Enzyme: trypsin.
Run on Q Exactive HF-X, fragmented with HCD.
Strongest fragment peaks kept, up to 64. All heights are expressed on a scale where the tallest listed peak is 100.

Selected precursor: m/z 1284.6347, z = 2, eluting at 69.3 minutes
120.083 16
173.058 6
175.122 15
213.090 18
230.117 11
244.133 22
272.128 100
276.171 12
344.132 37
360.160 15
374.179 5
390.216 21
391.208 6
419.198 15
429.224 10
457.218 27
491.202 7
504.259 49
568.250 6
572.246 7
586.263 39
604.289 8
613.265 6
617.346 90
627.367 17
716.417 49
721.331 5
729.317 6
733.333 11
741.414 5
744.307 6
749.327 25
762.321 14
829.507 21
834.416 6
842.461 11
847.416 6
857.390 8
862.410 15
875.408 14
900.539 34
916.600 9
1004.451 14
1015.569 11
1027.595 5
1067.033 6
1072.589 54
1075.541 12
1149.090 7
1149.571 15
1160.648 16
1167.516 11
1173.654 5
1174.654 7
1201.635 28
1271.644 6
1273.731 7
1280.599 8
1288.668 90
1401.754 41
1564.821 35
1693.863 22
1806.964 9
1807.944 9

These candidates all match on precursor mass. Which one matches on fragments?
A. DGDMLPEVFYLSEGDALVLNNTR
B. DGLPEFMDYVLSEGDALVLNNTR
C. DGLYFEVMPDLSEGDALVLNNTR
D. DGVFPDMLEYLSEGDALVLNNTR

It's D: DGVFPDMLEYLSEGDALVLNNTR. Matched b and y ions stand at 18 for A, 15 for B, 15 for C and 23 for D.

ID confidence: confident
Ion assignments:
175.122  y1
276.171  y2
390.216  y3
504.259  y4
617.346  y5
716.417  y6
829.507  y7
900.539  y8
1015.569  y9
1072.589  y10
1201.635  y11
1288.668  y12
1401.754  y13
1564.821  y14
1693.863  y15
1806.964  y16
1075.541  y19++
173.058  b2
272.128  b3
419.198  b4
762.321  b7
875.408  b8
1004.451  b9
1167.516  b10
1280.599  b11
1271.644  y12-NH3
1067.033  y19-NH3++
613.265  b6-H2O
744.307  b7-H2O
244.133  a3
847.416  a8
213.090  internal-PD
344.132  internal-PDM
360.160  internal-FPD
374.179  internal-MLE
457.218  internal-PDML
491.202  internal-FPDM
586.263  internal-PDMLE
749.327  internal-PDMLEY
120.083  Imm-F